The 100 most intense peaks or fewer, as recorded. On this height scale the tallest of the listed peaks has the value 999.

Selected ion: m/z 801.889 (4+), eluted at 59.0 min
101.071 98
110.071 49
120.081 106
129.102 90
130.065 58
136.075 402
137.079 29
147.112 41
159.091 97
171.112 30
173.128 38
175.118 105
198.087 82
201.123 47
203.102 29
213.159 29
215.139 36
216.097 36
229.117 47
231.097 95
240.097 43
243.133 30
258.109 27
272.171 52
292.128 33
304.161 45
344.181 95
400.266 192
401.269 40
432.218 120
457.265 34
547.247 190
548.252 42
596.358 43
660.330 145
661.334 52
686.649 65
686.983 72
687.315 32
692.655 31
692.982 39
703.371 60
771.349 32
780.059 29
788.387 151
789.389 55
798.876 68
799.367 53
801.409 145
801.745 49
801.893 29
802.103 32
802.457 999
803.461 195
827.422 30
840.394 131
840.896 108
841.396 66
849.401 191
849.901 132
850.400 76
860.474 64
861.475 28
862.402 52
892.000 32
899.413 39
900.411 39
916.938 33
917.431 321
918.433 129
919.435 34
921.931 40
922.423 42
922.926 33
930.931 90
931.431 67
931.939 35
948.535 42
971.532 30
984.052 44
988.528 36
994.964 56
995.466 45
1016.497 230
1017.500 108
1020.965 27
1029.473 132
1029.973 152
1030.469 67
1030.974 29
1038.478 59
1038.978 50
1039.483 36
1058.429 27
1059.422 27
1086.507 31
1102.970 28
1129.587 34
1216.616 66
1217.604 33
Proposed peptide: TEIIKVDQSHSEDNTYQSLVEQLDQER
Confidence in the match: 99%
Modified residues: none
Calculated monoisotopic mass: 3203.5218 Da
Bonds covered: 16 of 26
Taxon: Homo sapiens
Precursor neutral mass: 3203.527 Da
Ions assigned:
101.071 imm(Q)
110.071 imm(H)
136.075 imm(Y)
137.079 imm(Y) 13C
173.128 SL-CO internal
175.118 y1
198.087 QS-H2O internal
201.123 SL internal
203.102 a2
213.159 LV internal
215.139 EI-CO internal
216.097 QS internal
229.117 VE internal
231.097 b2
240.097 EQ-H2O internal
243.133 EI internal
258.109 EQ internal
292.128 YQ internal
304.161 y2
344.181 b3
432.218 y3
457.265 b4
547.247 y4
548.252 y4 13C
660.330 y5
661.334 y5 13C
692.655 b18 3+
788.387 y6
789.389 y6 13C
798.876 b14 2+
840.394 b15-H2O 2+
840.896 b15-H2O 2+ 13C
841.396 b15-H2O 2+ 13C2
849.401 b15 2+
849.901 b15 2+ 13C
850.400 b15 2+ 13C2
899.413 y7-H2O
900.411 y7-H2O 13C
917.431 y7
918.433 y7 13C
919.435 y7 13C2
921.931 b16-H2O 2+
930.931 b16 2+
931.431 b16 2+ 13C
931.939 b16 2+ 13C2
994.964 b17 2+
995.466 b17 2+ 13C
1016.497 y8
1017.500 y8 13C
1029.473 b18-H2O 2+
1029.973 b18-H2O 2+ 13C
1030.469 b18-H2O 2+ 13C2
1030.974 b18-H2O 2+ 13C3
1038.478 b18 2+
1038.978 b18 2+ 13C
1039.483 b18 2+ 13C2
1086.507 b19-NH3 2+
1129.587 y9
1216.616 y10

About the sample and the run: This one is from Homo sapiens. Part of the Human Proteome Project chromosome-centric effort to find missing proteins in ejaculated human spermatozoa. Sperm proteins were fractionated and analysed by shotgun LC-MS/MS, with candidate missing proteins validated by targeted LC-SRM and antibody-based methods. For digestion, trypsin was used. Precursor fragmentation: HCD.